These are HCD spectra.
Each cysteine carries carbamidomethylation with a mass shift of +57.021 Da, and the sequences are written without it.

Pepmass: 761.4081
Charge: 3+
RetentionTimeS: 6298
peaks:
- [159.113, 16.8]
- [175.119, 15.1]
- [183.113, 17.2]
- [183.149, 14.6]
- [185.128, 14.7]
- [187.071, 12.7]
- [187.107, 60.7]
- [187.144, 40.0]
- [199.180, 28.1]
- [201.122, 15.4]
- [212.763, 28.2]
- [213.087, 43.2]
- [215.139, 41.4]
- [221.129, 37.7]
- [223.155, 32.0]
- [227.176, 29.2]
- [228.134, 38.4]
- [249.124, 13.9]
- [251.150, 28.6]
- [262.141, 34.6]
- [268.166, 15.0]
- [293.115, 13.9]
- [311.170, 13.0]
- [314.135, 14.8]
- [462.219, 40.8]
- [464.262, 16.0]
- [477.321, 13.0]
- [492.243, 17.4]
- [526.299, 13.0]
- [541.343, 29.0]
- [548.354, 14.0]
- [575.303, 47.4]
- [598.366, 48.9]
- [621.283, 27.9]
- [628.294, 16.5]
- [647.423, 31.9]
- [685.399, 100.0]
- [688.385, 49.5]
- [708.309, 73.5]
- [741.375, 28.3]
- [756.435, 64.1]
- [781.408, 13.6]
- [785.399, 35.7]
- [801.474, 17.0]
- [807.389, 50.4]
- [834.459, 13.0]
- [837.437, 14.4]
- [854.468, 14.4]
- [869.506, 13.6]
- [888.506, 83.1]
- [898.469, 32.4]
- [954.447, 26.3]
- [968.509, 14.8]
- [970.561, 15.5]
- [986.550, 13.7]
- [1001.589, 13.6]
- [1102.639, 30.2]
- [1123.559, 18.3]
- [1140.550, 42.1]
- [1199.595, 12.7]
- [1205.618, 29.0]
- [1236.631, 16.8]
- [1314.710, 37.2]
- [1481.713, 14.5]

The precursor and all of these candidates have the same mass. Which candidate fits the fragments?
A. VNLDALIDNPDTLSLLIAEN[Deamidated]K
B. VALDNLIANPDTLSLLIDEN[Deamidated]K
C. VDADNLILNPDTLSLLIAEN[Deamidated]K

C: VDADNLILNPDTLSLLIAEN[Deamidated]K. A count of matched b and y ions gives 11 for A, 1 for B and 13 for C.

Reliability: 99%
Annotation:
ion	m/z
a2	187.107
y2	262.141
internal PDT	314.135
y4	462.219
y5	575.303
b6	628.294
y6	688.385
b7	741.375
y7	801.474
b8-NH3	837.437
b8	854.468
y8	888.506
b9	968.509
y9	1001.589
y10	1102.639
y12	1314.710